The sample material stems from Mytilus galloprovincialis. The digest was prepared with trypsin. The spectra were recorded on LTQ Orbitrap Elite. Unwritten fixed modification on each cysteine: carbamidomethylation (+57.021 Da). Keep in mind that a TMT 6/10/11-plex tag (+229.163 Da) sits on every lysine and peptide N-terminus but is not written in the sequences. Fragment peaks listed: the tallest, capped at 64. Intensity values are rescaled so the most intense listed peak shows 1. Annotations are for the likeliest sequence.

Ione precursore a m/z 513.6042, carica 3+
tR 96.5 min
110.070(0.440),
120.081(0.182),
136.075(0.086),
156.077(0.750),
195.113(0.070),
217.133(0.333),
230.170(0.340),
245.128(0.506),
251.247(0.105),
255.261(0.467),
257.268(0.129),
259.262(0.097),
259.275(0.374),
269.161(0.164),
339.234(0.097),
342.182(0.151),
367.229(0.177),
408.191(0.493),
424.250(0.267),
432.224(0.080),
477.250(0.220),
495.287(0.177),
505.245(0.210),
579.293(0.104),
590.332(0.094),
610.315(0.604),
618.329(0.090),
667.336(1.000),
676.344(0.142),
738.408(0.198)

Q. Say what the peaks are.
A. Imm-H at 110.070; Imm-F at 120.081; Imm-Y at 136.075; y1 at 156.077; internal PP at 195.113; internal PF-CO at 217.133; whole tag at 230.170; internal PF at 245.128; y2 at 269.161; a1 at 339.234; internal PPF at 342.182; b1 at 367.229; internal PFY at 408.191; b2 at 424.250; y3 at 432.224; b3 at 495.287; internal PPFY at 505.245; y4 at 579.293; b4 at 610.315; internal PPFYI at 618.329; b5 at 667.336; y5 at 676.344

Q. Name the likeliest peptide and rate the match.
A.
1. HGADGVPPFYIH - 99%

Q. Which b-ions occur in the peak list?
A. b1, b2, b3, b4 and b5.

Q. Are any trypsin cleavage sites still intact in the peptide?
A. No missed cleavages.

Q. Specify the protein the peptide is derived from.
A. C1q domain-containing protein (MGAL_10B028338, A0A8B6BQU4), residues 213 to 224 (shared; other genes: 3).